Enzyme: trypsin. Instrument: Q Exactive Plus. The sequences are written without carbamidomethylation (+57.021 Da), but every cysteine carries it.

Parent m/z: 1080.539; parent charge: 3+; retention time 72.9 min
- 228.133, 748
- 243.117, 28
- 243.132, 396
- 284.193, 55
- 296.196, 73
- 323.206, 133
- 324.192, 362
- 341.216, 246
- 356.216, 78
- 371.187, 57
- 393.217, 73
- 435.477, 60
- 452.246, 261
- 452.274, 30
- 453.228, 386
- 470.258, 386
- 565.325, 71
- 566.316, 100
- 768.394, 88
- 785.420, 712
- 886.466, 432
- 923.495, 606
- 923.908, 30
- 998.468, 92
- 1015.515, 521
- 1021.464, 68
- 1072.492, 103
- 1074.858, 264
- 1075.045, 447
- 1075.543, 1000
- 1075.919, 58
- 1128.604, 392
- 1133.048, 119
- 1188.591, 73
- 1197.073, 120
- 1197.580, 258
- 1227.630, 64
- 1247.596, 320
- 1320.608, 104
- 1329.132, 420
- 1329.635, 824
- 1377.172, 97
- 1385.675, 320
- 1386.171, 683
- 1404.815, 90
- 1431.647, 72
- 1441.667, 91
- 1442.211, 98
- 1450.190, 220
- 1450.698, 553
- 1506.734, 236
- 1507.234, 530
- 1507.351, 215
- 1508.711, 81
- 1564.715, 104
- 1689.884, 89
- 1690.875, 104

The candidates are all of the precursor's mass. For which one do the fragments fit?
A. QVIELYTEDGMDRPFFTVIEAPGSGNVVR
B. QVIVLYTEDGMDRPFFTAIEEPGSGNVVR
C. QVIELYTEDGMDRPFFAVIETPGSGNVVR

C, sequence QVIELYTEDGMDRPFFAVIETPGSGNVVR.

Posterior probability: 0.99
Assigned peaks:
785.420 → y8
393.217 → y8(2+)
886.466 → y9
1015.515 → y10
1128.604 → y11
1689.884 → y16
923.495 → y17(2+)
1075.045 → y20(2+)
1197.073 → y22(2+)
1247.596 → y23(2+)
1329.132 → y24(2+)
1385.675 → y25(2+)
1450.190 → y26(2+)
1506.734 → y27(2+)
228.133 → b2
341.216 → b3
470.258 → b4
1377.172 → b25(2+)
768.394 → y8-NH3
1320.608 → y24-NH3(2+)
1441.667 → y26-NH3(2+)
323.206 → b3-H2O
324.192 → b3-NH3
452.246 → b4-H2O
453.228 → b4-NH3
565.325 → b5-H2O
566.316 → b5-NH3
998.468 → b17-NH3(2+)
1074.858 → precursor-NH3(3+)
243.132 → IE internal
284.193 → AVI internal
356.216 → IEL internal
1075.543 → y20(2+)+i
1197.580 → y22(2+)+i
1329.635 → y24(2+)+i
1386.171 → y25(2+)+i
1450.698 → y26(2+)+i
1507.234 → y27(2+)+i
1690.875 → y16+i